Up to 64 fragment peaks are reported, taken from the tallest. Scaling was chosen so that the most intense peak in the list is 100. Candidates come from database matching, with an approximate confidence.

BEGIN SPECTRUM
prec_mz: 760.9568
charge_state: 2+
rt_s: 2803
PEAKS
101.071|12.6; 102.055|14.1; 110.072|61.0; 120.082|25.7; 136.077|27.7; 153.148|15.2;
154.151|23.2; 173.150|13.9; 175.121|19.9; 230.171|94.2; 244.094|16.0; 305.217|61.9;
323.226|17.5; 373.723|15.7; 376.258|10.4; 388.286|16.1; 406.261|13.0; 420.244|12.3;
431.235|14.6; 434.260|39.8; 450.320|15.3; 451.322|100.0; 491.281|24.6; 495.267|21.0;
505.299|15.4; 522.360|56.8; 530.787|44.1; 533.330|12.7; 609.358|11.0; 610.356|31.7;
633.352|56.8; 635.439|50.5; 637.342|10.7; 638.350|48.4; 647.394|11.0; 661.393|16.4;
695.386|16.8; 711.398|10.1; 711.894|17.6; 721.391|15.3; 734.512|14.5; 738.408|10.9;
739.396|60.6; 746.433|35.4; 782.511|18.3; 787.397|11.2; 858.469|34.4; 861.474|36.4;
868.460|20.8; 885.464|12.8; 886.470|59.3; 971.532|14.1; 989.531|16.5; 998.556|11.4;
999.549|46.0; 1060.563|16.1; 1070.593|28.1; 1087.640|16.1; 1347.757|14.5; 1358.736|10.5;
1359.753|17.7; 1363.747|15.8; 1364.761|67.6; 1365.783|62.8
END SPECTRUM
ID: (+304.21)-EGFTFLAK(+304.21), probability 99%
Molecular formula: C60[13C]14H115N11[15N]4O18
Monoisotopic mass: 1519.8896 Da
Precursor mass error: +6.2 ppm
Bond coverage: 7 of 7
Protein's organism: Mus musculus
Measured neutral mass: 1519.899 Da
Residues the ladder does not order: none
Peak annotations:
E immonium: 102.06
F immonium: 120.08
whole tag: 305.22
a(1): 406.26
b(1): 434.26
y(1): 451.32
b(2): 491.28
y(2): 522.36
a(3): 610.36
y(3): 635.44
b(3): 638.35
b(4)-H2O: 721.39
b(4): 739.40
y(4): 782.51
a(5): 858.47
b(5)-H2O: 868.46
b(5): 886.47
b(6): 999.55
b(7): 1070.59
y(7): 1087.64

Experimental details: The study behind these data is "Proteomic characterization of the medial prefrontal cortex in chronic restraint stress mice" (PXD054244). Species: Mus musculus. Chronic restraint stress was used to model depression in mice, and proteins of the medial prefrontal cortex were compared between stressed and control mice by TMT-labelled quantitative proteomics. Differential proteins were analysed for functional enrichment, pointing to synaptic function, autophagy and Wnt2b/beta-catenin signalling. Conditions of this sample: material: medial prefrontal cortex. Proteolytic enzyme: trypsin. Analysis was carried out on Orbitrap Fusion Lumos.